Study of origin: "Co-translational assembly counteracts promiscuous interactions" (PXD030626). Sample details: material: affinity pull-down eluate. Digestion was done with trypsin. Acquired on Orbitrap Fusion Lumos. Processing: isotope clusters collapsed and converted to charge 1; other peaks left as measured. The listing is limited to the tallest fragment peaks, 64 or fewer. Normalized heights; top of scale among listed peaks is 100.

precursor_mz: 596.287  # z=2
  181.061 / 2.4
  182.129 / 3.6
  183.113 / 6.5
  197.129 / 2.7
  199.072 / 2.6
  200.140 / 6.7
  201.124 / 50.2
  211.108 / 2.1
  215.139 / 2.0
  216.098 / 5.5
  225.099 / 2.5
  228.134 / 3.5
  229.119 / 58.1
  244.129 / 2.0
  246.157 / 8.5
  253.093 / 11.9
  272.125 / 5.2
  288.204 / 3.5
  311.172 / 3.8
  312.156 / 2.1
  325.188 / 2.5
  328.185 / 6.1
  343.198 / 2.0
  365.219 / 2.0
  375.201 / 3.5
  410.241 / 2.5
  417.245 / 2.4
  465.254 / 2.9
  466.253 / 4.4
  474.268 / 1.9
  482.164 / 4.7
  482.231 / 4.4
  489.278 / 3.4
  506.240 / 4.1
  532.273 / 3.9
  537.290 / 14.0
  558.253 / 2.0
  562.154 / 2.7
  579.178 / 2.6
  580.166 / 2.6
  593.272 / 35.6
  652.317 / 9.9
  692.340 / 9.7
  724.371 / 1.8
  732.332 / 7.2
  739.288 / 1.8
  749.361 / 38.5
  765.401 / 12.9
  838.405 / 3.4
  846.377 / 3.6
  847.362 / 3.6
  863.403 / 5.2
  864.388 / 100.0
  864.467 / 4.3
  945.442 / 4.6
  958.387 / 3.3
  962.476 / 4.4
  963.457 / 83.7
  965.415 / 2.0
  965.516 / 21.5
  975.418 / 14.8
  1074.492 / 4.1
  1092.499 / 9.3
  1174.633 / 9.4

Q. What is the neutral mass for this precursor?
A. From (m/z − 1.00728) × 2 we get 1190.559 Da.

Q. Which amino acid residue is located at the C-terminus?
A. Arginine, R.

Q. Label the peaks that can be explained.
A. 246.157 is y2; 375.201 is y3; 506.240 is y4; 593.272 is y5; 692.340 is y6; 749.361 is y7; 864.388 is y8; 963.457 is y9; 482.231 is y9++; 1092.499 is y10; 229.119 is b2; 328.185 is b3; 732.332 is y7-NH3; 846.377 is y8-H2O; 847.362 is y8-NH3; 945.442 is y9-H2O; 1074.492 is y10-H2O; 211.108 is b2-H2O; 201.124 is a2; 244.129 is internal GVS; 272.125 is internal VN[+0.9840]G

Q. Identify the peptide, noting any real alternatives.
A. VEVN[+0.9840]GVSMEAR - 0.99

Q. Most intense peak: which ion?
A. m/z 864.388 represents y8, namely the last 8 residues (NGVSMEAR), charge 1+.